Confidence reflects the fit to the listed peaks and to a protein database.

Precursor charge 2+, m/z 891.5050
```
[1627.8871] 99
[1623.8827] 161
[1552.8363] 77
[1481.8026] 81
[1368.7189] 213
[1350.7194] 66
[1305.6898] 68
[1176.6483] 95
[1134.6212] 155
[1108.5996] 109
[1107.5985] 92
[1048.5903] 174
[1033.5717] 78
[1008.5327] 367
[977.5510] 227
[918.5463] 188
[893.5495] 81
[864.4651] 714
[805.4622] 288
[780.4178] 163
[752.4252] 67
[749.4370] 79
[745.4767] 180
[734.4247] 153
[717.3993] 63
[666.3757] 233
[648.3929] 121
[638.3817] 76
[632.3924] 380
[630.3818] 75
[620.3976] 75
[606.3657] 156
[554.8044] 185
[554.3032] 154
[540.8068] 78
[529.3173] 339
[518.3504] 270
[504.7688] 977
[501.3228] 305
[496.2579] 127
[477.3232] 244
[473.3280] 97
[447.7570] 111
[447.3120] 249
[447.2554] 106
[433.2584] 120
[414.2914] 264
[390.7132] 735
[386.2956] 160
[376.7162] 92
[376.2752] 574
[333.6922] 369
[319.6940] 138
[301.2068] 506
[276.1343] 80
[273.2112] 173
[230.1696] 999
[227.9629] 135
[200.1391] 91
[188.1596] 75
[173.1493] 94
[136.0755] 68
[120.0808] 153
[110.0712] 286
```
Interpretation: [TMT6plex]-AISFTDIAQETK[TMT6plex]
Match probability: 0.99
Molecular formula: C74[13C]8H134N16[15N]2O25; Theoretical neutral mass: 1780.9977 Da; Bond coverage: 11 of 11; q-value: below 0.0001; Protein: 26S proteasome non-ATPase regulatory subunit 13 (Rpn9, Q7KMP8); Protein positions: 295-306; Organism: Drosophila melanogaster; Residues the ladder does not order: none
Peaks accounted for: {"imm F": 120.0808, "whole tag": 230.1696, "a1": 273.2112, "b1": 301.2068, "y1": 376.2752, "a2": 386.2956, "b2": 414.2914, "a3": 473.3280, "y2": 477.3232, "b3": 501.3228, "y3": 606.3657, "a4": 620.3976, "b4-H2O": 630.3818, "b4": 648.3929, "y4-NH3": 717.3993, "y4": 734.4247, "b5": 749.4370, "y5": 805.4622, "b6": 864.4651, "y6": 918.5463, "b7": 977.5510, "y7": 1033.5717, "b8": 1048.5903, "y8": 1134.6212, "b9": 1176.6483, "b10": 1305.6898, "y10-H2O": 1350.7194, "y10": 1368.7189, "y11": 1481.8026}

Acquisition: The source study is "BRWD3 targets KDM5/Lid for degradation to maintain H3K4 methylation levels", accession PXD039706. Sample origin: Drosophila melanogaster. Sample conditions: material: embryos; time: 18-24 h after egg laying; extract: anti-HA immunoprecipitation; mixed conditions: BRWD3-HA IP and Oregon-R control IP, 3 replicates each. Enzyme: trypsin. Acquired on Orbitrap Fusion with HCD.